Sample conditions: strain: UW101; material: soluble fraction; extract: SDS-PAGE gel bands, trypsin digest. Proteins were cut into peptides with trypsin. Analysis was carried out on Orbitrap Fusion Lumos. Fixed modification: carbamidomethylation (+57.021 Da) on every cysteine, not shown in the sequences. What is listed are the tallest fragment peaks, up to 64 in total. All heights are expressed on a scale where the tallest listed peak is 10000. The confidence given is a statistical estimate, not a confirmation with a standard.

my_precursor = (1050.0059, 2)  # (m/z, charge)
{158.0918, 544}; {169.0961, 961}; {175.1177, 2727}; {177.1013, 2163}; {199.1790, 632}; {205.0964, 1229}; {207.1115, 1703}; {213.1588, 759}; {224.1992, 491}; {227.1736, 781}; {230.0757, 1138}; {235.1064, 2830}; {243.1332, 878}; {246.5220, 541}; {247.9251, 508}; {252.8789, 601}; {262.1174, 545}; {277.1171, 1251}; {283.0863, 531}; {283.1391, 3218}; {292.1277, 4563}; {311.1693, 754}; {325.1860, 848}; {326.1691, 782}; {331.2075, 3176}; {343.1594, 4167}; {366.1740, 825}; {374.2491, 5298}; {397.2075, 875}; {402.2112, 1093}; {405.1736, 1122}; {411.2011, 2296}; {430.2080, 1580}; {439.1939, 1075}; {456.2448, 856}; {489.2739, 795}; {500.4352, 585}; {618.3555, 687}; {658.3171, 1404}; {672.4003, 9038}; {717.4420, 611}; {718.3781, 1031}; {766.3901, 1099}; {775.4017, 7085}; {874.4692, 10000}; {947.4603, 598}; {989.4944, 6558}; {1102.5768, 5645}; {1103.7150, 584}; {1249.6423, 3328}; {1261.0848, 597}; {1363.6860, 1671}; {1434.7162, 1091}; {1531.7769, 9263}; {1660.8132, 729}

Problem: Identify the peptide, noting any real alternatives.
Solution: YAGFEPANFLDVGGTADAKR [confident]

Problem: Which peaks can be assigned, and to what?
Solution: 175.12 -> y1, 374.25 -> y3, 489.27 -> y4, 718.38 -> y7, 775.40 -> y8, 874.47 -> y9, 989.49 -> y10, 1102.58 -> y11, 1249.64 -> y12, 1363.69 -> y13, 1434.72 -> y14, 1531.78 -> y15, 766.39 -> y15^2+, 1660.81 -> y16, 235.11 -> b2, 292.13 -> b3, 439.19 -> b4, 158.09 -> y1-NH3, 207.11 -> a2, 411.20 -> a4, 169.10 -> int PA, 177.10 -> int GF-CO, 205.10 -> int GF, 262.12 -> int NF, 277.12 -> int FE, 283.14 -> int PAN, 405.17 -> int AGFE, 430.21 -> int PANF, 658.32 -> int PANFLD